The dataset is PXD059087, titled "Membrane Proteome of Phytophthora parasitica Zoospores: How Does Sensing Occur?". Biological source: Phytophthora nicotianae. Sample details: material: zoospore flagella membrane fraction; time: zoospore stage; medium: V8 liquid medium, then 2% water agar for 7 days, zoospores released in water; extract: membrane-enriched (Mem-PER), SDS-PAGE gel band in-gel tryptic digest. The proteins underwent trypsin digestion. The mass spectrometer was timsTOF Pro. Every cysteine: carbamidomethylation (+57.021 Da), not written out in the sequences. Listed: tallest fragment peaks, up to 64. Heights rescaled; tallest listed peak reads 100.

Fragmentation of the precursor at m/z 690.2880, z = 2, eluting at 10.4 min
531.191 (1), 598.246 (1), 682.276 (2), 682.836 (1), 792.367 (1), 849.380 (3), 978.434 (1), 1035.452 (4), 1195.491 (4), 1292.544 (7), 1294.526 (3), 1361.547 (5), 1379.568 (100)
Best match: SPCGEGTNTWDR
Posterior probability: 0.99
Modified residues: only the fixed ones | Formula: C55H82N18O22S | Theoretical neutral mass: 1378.5572 Da | Precursor mass error: +3.1 ppm | Bonds covered: 6 of 11
Peak labels: 792.37 y6 | 849.38 y7 | 978.43 y8 | 1035.45 y9 | 1195.49 y10 | 598.25 y10++ | 1292.54 y11 | 531.19 b5 | 1379.57 parent